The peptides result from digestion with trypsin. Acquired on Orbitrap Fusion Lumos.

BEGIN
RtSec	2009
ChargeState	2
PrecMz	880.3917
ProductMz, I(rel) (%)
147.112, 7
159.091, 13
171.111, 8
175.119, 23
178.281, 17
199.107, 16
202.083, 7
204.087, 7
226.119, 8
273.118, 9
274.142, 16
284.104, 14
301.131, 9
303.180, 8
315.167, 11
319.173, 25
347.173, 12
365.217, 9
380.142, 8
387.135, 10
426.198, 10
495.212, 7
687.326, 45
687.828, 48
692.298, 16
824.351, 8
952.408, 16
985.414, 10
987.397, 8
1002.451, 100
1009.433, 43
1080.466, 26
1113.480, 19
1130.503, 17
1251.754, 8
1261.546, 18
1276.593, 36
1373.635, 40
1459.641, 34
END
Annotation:
- y1 +R, 175.119
- y2 +Q, 303.180
- y8, 1002.451
- y9 +Q, 1130.503
- y10 +M, 1261.546
- y12 +PT, 1459.641
- b2 +WN, 301.131
- y8-17, 985.414
- y9-17, 1113.480
- b2-17, 284.104
- imm(W), 159.091
Proposed sequence: WNPTMQPQESEEQR
Match confidence: 90%
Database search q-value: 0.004